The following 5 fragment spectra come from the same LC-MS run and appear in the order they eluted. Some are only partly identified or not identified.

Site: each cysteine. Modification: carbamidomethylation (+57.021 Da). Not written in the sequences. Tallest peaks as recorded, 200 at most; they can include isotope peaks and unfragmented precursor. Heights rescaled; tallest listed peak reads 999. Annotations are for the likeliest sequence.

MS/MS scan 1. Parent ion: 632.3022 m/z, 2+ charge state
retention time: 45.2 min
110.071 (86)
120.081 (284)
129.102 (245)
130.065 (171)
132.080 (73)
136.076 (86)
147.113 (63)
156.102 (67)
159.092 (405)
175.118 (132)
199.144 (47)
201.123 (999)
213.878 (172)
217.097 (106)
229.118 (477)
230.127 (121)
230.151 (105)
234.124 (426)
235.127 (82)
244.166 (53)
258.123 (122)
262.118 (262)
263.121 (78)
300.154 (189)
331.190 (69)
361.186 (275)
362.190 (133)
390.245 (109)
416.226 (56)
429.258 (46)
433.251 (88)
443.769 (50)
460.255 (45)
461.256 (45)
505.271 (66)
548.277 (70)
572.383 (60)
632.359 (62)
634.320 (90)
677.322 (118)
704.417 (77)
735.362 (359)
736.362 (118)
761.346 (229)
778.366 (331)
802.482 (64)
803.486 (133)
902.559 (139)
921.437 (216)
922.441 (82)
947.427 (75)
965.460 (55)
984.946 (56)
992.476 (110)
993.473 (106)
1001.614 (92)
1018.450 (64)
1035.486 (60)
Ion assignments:
159.09  imm W
175.12  y(1)
201.12  a(2)
229.12  b(2)
230.13  int(AW-CO)
258.12  int(AW)
300.15  b(3)
416.23  y(3)-NH3
433.25  y(3)
548.28  y(4)
677.32  y(5)
761.35  y(6)-NH3
778.37  y(6)
947.43  y(7)-NH3
1018.45  y(8)-NH3
1035.49  y(8)
Top candidate: DIAWTEDSK[+43.0058]R (confidence 90%)
Share of listed intensity explained: 41%; Residues the ladder does not order: D1-I2, S8-K9

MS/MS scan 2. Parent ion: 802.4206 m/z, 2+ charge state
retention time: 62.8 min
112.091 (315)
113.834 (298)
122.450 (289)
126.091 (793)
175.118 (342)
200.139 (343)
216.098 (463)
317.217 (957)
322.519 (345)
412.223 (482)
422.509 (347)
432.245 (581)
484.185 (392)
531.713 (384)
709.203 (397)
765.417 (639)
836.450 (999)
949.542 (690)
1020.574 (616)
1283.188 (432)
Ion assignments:
126.09  imm K(ac)-NH3
216.10  a(2)
317.22  y(2)
432.25  y(3)
765.42  y(6)
836.45  y(7)
949.54  y(8)
1020.57  y(9)
Top candidate: NEPTAAAIAYGLDK[+42.0106]K (confidence 80%); alternatively NEPTAAAIAYGLDKK[+42.0106] (confidence 5%)
The doubt is over which residue is modified.

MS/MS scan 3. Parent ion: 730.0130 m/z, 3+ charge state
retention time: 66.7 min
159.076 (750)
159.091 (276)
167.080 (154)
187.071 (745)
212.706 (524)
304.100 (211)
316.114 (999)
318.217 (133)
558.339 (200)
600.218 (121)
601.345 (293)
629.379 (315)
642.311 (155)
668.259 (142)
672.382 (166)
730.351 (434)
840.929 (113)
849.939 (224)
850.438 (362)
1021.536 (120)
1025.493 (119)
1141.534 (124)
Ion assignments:
159.08  a(2)
159.09  imm W
187.07  b(2)
316.11  b(3)
318.22  y(2)
601.35  y(4)
642.31  int(PATEKD)
672.38  y(5)
Top candidate: DAEMPATEKDLAEDAPWK[+43.0058]K (confidence 25%); alternatively DAEMPATEK[+43.0058]DLAEDAPWKK (confidence 5%)
The doubt is over which residue is modified.

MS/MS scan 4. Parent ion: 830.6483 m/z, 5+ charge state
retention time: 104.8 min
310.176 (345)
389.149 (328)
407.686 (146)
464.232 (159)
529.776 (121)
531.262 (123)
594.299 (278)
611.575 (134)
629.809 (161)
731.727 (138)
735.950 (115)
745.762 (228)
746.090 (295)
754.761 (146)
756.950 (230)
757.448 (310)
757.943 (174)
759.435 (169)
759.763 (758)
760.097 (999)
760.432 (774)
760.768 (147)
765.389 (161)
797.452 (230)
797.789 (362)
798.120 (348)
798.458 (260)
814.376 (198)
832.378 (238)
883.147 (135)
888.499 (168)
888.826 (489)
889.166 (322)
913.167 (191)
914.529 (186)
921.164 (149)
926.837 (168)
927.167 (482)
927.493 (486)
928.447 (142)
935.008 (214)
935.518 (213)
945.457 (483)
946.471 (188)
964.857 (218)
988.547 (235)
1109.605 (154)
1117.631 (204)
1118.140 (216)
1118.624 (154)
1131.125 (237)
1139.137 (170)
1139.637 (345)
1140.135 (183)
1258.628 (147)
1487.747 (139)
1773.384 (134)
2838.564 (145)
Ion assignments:
310.18  y(2)
389.15  int(LDC)
407.69  b(9)-H2O^2
464.23  b(10)-H2O^2
529.78  b(11)^2
594.30  b(12)^2
629.81  b(13)^2
759.44  y(19)^3
759.76  y(19)^3 M+1
760.10  y(19)^3 M+2
760.43  y(19)^3 M+3
814.38  b(9)-H2O
832.38  b(9)
928.45  b(10)-NH3
945.46  b(10)
1258.63  b(13)
Top candidate: KDGNASGTTLLEALDCILPPTRPTDK[+42.0106]PLRLPLQDVYK with an M+1 precursor (confidence 50%); alternatively KDGNASGTTLLEALDCILPPTRPTDK[+42.0106]PLRLPLQ[+0.9840]DVYK (confidence 5%)
The 1 Da shift has two readings: isotope or deamidation.

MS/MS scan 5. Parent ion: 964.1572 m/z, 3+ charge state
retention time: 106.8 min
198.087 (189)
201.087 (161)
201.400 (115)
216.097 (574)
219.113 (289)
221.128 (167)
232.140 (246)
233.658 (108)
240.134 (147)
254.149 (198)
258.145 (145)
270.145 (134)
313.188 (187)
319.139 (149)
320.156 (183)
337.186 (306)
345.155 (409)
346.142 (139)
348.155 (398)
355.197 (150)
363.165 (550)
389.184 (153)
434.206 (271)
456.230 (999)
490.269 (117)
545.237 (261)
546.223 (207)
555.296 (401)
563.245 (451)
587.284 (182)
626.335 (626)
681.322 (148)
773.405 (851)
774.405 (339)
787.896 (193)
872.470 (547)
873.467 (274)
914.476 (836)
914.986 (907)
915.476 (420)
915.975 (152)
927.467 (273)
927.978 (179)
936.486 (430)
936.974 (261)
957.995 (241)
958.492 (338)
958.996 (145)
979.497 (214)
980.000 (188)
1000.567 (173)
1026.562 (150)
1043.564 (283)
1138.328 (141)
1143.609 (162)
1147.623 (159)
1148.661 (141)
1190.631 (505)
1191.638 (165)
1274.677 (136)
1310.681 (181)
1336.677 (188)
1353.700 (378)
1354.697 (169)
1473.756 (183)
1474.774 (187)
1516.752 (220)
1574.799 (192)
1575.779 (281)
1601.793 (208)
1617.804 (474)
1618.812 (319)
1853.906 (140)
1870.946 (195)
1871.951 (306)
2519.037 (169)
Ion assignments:
198.09  b(2)-H2O
201.09  int(AE)
216.10  b(2)
219.11  int(FA)
232.14  y(2)
240.13  int(VTG-H2O)
254.15  int(PGV)
258.15  int(VTG)
345.16  b(3)-H2O
346.14  b(3)-NH3
348.16  int(FAE)
355.20  int(GLSP)
363.17  b(3)
434.21  b(4)
456.23  y(4)
545.24  b(5)-H2O
546.22  b(5)-NH3
555.30  y(5)
563.25  b(5)
626.34  y(6)
681.32  int(PGVTYY)
773.41  y(7)
774.41  y(7) M+1
872.47  y(8)
873.47  y(8) M+1
927.47  y(16)-NH3^2
958.49  precursor-NH3^3
979.50  y(17)^2
980.00  y(17)^2 M+1
1026.56  y(9)-NH3
1043.56  y(9)
1190.63  y(10)
1191.64  y(10) M+1
1336.68  y(11)-NH3
1353.70  y(11)
1354.70  y(11) M+1
1516.75  y(12)
1617.80  y(13)
1618.81  y(13) M+1
1853.91  y(16)-NH3
1870.95  y(16)
1871.95  y(16) M+1
Top candidate: NTFAEVTGLSPGVTYYFK[+43.0058]VFAVSHGR (confidence 90%)
Share of listed intensity explained: 63%; Residues the ladder does not order: N1-T2, V6-L9, P11-V13, S23-H24, G25-R26

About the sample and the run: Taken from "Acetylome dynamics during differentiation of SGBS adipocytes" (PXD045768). The sample originates from Homo sapiens. Conditions of this sample: strain: SGBS; material: differentiating adipocytes (cells); treatment: adipogenic differentiation; extract: acetyl-lysine immunoaffinity enriched peptides. For digestion, trypsin was used. Mass spectrometer: Q Exactive HF.